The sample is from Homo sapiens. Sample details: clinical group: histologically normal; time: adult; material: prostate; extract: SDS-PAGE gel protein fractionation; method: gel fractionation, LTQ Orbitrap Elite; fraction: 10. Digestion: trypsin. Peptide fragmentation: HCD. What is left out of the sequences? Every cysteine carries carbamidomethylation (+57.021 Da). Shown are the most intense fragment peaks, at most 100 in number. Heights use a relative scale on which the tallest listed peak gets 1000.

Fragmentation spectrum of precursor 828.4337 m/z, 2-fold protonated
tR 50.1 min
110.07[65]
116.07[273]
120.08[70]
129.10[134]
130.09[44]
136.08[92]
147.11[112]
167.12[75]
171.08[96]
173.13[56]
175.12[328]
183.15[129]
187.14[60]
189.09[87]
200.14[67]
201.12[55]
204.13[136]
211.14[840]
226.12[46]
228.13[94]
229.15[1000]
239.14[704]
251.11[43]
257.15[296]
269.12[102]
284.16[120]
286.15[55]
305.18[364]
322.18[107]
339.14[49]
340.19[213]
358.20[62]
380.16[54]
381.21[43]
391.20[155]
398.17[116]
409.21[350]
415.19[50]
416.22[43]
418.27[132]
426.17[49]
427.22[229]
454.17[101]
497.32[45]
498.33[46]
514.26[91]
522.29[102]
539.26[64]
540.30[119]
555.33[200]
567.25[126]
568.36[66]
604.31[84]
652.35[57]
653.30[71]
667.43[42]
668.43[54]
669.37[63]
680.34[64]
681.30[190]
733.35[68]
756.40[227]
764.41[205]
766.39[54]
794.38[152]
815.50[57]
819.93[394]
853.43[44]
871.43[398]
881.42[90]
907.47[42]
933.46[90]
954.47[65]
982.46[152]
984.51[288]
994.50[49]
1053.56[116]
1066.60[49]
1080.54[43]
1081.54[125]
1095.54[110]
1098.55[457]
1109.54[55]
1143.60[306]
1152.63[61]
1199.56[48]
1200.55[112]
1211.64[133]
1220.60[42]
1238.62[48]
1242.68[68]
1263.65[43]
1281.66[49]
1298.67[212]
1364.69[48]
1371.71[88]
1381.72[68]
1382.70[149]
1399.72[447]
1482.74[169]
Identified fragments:
m/z 147.11: y1 +K
m/z 204.13: y2 +G
m/z 305.18: y3 +T
m/z 418.27: y4 +I
m/z 555.33: y5 +H
m/z 669.37: y6 +N
m/z 756.40: y7 +S
m/z 871.43: y8 +D
m/z 984.51: y9 +L
m/z 1098.55: y10 +N
m/z 1211.64: y11 +L
m/z 1298.67: y12 +S
m/z 1399.72: y13 +T
m/z 257.15: b2 +(ac)-TI
m/z 358.20: b3 +T
m/z 129.10: y1-H2O
m/z 130.09: y1-NH3
m/z 652.35: y6-NH3
m/z 1080.54: y10-H2O
m/z 1081.54: y10-NH3
m/z 1382.70: y13-NH3
m/z 239.14: b2-H2O
m/z 340.19: b3-H2O
m/z 427.22: b4-H2O
m/z 540.30: b5-H2O
m/z 1220.60: b11-H2O
m/z 116.07: a1
m/z 229.15: a2
m/z 819.93: prec-NH3++
m/z 171.08: int TS-H2O
m/z 173.13: int SL-CO
m/z 189.09: int TS
m/z 200.14: int LN-CO
m/z 201.12: int SL
m/z 228.13: int LN
m/z 339.14: int SNH
m/z 416.22: int TSLN
m/z 454.17: int DSNH
m/z 110.07: imm(H)
Call: (ac)-TITSLNLDSNHITGK (99%)
Modifications: acetylation on the N-terminus
Elemental formula: C70H118N20O26
Share of listed intensity explained: 55%
Organism: Homo sapiens
Measured neutral mass: 1654.853 Da